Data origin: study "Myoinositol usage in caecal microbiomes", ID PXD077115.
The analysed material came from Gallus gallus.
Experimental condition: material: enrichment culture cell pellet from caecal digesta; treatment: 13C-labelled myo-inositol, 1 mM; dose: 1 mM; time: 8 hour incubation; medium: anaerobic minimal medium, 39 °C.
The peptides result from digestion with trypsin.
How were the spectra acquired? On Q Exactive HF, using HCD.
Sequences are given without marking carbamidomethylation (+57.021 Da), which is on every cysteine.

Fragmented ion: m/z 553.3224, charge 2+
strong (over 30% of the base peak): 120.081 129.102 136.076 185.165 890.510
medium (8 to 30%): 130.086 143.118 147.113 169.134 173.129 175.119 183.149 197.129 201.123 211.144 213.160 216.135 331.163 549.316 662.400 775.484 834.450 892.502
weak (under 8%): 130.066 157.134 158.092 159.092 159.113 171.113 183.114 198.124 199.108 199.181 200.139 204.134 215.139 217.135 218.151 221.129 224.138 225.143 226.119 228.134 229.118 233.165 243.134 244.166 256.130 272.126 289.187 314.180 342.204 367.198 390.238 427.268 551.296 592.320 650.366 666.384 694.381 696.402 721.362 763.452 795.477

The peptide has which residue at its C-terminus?
Arginine (R).

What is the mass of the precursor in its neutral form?
Applying (m/z − 1.00728) × 2 yields 1104.630 Da.

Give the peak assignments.
y1 +R = 175.119, y4 +NLF = 549.316, y5 +I = 662.400, y6 +I = 775.484, y7 +D = 890.510, b2 +SK = 216.135, b3 +D = 331.163, y1-NH3 = 158.092, b2-H2O = 198.124, b2-NH3 = 199.108, internal DII = 342.204, F immonium = 120.081, b2 M+1 = 217.135

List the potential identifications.
SKDIINLFR
Confidence in the match: 99%
Other candidates: none close

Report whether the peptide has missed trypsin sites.
The count is 1, after K2.